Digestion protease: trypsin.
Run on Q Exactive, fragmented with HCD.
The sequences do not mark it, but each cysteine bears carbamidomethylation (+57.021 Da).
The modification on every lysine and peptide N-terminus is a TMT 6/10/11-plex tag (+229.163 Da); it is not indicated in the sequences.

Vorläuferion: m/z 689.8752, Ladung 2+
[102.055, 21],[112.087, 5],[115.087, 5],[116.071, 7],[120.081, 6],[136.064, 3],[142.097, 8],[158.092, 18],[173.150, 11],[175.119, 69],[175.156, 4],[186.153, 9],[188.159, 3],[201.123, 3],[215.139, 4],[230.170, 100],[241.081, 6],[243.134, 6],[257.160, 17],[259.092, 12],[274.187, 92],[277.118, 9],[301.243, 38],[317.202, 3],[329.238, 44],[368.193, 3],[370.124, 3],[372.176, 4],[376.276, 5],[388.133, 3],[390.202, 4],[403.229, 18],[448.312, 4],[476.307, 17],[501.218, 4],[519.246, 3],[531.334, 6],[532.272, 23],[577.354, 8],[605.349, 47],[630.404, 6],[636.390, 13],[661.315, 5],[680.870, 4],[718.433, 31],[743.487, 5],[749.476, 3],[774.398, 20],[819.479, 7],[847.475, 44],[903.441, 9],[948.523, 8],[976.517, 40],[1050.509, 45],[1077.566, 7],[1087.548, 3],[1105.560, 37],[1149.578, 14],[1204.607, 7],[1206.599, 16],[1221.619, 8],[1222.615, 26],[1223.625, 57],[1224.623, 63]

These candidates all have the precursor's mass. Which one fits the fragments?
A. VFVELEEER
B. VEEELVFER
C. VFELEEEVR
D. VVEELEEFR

Best fit: C
The matched b and y ions number 6 for A, 4 for B, 15 for C and 4 for D.

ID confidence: very strong
Fragment assignments: immonium E (102.06), immonium R-NH3 (112.09), immonium F (120.08), y1-NH3 (158.09), y1 (175.12), int. EL-CO (215.14), tag ion (230.17), int. EE-H2O (241.08), int. EL (243.13), y2-NH3 (257.16), int. EE (259.09), y2 (274.19), int. FE (277.12), a1 (301.24), b1 (329.24), int. EEE-H2O (370.12), int. ELE (372.18), int. EEE (388.13), int. FEL (390.20), y3 (403.23), a2 (448.31), b2 (476.31), int. ELEE (501.22), int. FELE (519.25), y4 (532.27), a3 (577.35), b3 (605.35), y5 (661.32), p-H2O++ (680.87), b4 (718.43), y6 (774.40), a5 (819.48), b5 (847.48), y7 (903.44), a6 (948.52), b6 (976.52), y8 (1050.51), a7 (1077.57), b7-H2O (1087.55), b7 (1105.56)